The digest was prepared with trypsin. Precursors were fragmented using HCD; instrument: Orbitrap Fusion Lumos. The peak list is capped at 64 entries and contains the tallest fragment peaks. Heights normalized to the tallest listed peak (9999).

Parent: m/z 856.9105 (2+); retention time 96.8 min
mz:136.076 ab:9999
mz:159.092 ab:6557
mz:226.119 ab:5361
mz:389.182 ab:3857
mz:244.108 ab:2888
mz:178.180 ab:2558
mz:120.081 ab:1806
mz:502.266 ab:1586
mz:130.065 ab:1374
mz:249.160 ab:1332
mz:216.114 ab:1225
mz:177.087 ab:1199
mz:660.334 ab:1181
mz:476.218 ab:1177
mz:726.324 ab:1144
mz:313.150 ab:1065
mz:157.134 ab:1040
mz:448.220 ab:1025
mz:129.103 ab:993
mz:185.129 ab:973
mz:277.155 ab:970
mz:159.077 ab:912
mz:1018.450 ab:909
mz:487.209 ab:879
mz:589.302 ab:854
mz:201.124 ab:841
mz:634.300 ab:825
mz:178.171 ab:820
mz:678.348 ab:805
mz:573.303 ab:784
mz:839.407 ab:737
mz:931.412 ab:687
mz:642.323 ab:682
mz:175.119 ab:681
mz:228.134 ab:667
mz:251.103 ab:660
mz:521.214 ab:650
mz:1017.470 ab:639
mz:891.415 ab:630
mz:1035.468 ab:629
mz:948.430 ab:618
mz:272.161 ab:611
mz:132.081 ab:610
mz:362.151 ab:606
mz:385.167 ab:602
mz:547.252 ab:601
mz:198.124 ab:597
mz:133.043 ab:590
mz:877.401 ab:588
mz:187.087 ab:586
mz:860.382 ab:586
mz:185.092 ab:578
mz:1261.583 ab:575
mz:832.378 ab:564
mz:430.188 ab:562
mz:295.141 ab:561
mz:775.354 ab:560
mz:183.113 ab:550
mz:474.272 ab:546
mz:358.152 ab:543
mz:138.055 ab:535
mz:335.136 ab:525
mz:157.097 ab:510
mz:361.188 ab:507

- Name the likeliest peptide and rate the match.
  GWWGYNLASPQYLAS
Chance of being right: 99%
Other possibilities: none close

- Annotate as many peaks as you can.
  y2 (177.087) | y6 (678.348) | b2 (244.108) | b3 (430.188) | b4 (487.209) | b7 (877.401) | b8 (948.430) | b9 (1035.468) | y2-H2O (159.077) | y3-H2O (272.161) | y6-H2O (660.334) | b7-NH3 (860.382) | b8-NH3 (931.412) | b9-NH3 (1018.450) | a2 (216.114) | int. SP-CO (157.097) | int. LA-CO (157.134) | int. SP (185.092) | int. LA (185.129) | int. PQ-CO (198.124) | int. PQ (226.119) | int. NL (228.134) | int. YL-CO (249.160) | int. YL (277.155) | int. SPQ-H2O (295.141) | int. SPQ (313.150) | int. GYN (335.136) | int. PQY (389.182) | int. GYNL (448.220) | int. PQYL (502.266) | int. WGYN (521.214) | int. PQYLA (573.303) | imm(Y) (136.076) | imm(W) (159.092)

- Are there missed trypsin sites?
  Count: 0.

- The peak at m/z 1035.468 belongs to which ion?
  The m/z 1035.468 peak is b9, meaning the first 9 residues (GWWGYNLAS), charge 1+.